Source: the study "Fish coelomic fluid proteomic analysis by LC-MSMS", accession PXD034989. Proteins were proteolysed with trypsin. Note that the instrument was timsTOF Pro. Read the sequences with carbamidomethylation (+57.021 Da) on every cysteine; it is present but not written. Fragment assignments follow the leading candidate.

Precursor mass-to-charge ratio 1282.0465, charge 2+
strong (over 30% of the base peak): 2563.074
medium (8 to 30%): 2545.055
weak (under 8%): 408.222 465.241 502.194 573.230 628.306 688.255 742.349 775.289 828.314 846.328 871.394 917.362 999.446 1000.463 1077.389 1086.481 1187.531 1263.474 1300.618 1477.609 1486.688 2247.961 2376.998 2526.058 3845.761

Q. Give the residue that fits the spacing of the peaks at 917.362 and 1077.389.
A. It works out to 160.027, which fits cysteine (C) with carbamidomethylation (residue mass 160.031).

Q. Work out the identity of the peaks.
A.
mz,ion
408.222,y(4)
465.241,y(5) +G
628.306,y(6) +Y
742.349,y(7) +N
871.394,y(8) +E
999.446,y(9) +Q
1086.481,y(10) +S
1187.531,y(11) +T
1300.618,y(12) +L
1486.688,y(13) +W
2247.961,y(20)
2376.998,y(21) +E
502.194,b(4)
573.230,b(5) +A
688.255,b(6) +D
775.289,b(7) +S
846.328,b(8) +A
917.362,b(9) +A
1077.389,b(10) +C
1263.474,b(11) +W
1477.609,b(13) +LT
828.314,b(8)-18
2563.074,parent

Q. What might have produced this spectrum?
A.
- DAEWADSAACWLTSQENYGGGFK - secure

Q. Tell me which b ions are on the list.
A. b4, b5, b6, b7, b8, b9, b10, b11 and b13.